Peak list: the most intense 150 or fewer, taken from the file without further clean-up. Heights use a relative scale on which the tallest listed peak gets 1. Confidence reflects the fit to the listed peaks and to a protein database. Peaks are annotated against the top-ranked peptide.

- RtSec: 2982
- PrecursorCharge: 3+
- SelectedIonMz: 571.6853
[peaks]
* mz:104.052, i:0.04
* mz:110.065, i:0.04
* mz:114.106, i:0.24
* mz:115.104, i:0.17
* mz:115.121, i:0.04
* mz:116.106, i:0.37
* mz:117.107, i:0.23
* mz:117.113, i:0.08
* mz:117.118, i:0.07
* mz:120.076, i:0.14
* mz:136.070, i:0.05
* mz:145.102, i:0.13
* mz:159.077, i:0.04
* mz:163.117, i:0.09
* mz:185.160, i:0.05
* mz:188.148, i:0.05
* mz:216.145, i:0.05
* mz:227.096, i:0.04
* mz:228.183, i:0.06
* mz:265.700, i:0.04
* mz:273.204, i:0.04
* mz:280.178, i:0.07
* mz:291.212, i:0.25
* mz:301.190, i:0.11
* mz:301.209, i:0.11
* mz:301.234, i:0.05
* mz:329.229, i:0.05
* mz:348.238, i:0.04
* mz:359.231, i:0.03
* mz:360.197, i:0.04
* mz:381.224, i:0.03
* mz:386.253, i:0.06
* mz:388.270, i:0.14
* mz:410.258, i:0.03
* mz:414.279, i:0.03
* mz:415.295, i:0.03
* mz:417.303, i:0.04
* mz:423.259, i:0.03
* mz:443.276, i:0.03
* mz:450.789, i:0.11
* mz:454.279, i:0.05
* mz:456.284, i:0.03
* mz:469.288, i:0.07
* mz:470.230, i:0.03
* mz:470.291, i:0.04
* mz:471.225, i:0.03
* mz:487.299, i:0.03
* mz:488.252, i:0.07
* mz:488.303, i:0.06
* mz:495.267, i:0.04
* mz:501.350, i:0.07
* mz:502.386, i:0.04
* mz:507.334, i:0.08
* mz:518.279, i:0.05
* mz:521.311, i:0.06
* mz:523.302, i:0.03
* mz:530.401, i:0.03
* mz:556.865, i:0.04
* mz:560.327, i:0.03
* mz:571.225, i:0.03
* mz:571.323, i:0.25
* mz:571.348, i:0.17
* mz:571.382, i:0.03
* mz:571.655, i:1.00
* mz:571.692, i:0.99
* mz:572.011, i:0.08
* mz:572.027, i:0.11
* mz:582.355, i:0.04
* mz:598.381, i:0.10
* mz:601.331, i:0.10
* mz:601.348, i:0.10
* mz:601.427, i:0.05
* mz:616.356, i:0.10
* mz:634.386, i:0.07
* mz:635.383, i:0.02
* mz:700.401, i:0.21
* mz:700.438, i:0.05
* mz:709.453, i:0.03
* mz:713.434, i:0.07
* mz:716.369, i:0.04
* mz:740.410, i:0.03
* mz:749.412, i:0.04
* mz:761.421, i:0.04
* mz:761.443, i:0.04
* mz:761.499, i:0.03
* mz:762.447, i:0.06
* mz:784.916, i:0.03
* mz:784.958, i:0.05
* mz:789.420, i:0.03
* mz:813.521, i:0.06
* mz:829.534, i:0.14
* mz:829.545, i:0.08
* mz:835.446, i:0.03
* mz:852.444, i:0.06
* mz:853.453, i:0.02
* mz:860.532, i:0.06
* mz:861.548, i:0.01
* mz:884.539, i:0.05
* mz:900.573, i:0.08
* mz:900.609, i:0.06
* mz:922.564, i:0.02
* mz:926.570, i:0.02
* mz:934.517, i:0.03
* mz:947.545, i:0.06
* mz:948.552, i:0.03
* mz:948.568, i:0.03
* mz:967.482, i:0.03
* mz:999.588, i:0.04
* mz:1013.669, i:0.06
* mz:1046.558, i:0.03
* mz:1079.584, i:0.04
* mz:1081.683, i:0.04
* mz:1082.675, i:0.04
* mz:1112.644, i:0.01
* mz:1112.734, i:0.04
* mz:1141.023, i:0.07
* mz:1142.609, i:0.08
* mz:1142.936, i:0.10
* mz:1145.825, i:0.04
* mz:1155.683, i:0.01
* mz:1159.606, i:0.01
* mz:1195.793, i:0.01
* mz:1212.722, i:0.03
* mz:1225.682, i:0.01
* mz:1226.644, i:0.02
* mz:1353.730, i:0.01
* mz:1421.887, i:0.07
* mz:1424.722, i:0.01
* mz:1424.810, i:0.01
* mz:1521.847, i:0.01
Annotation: y3 +QGR at 360.197, y4 +Q at 488.252, y5 +I at 601.348, y6 +V at 700.401, y8 +AL at 884.539, y10 +LD at 1112.644, b1 +(itraq4)-K(itraq4) at 417.303, b2 +L at 530.401, b2++ at 265.700, b3 +A at 601.427, b5 +LD at 829.534, b6 +A at 900.573, b6++ at 450.789, b7 +L at 1013.669, b7++ at 507.334, b8 +V at 1112.734, b8++ at 556.865, y4-NH3 at 471.225, a2 at 502.386, prec+++ at 571.692, reporter ion at 114.106, reporter ion at 115.104, reporter ion at 115.121, reporter ion at 116.106, reporter ion at 117.107, reporter ion at 117.113, reporter ion at 117.118, prec+++ isotope at 572.027
Plausible peptides: {"(itraq4)-K(itraq4)LALDALVIQQGR": "very strong, 99%"}
Mods: an iTRAQ 4-plex tag on the N-terminus and an iTRAQ 4-plex tag on K1 | Intensity explained: 36% | Backbone bonds with an ion: 9 of 12 | Observed mass: 1712.034 Da | Residues the ladder does not order: L4-D5, Q11-R13

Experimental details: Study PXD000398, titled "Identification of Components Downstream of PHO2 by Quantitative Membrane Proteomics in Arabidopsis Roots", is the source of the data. Organism(s): Arabidopsis thaliana. Recorded for this sample: material: root; fraction: SCX fraction 48. Digestion: trypsin. The mass spectrometer used for acquisition was TripleTOF 5600.